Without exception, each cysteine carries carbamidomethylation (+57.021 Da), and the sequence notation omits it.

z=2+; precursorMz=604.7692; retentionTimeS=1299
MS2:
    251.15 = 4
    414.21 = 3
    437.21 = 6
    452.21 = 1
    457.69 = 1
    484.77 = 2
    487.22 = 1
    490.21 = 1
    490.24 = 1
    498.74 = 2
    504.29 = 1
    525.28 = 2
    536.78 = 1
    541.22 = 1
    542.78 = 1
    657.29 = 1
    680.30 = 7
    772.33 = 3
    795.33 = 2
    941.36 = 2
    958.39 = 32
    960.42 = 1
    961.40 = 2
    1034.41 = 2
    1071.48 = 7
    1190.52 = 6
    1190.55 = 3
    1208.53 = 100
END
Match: HLYDQDFDR (almost certain, 99%)
Modifications: none
Elemental formula: C53H73N15O18
Calculated monoisotopic mass: 1207.5258 Da
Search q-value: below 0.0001
Organism: Caulobacter vibrioides
Termini: one end was not made by the enzyme
Order taken from the database: F7-D8
Fragment ions:
- y(3), 437.21
- y(5), 680.30
- y(6), 795.33
- y(7), 958.39
- y(8), 1071.48
- b(2), 251.15
- b(3), 414.21
- b(5), 657.29
- b(6), 772.33
- b(8), 1034.41
- y(7)-17, 941.36
- p, 1208.53

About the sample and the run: The sample is from Caulobacter vibrioides NA1000. Caulobacter vibrioides strains with mutated or truncated PcoB (outer membrane copper transporter) and PcoA were compared by proteomics of periplasmic/outer membrane fractions. The study asks how the PcoB N-terminal domain affects PcoA and PcoB abundance and stability. Recorded for this sample: strain: NA1000; medium: PYE. Proteins were cut into peptides with trypsin. Data were collected on timsTOF Pro.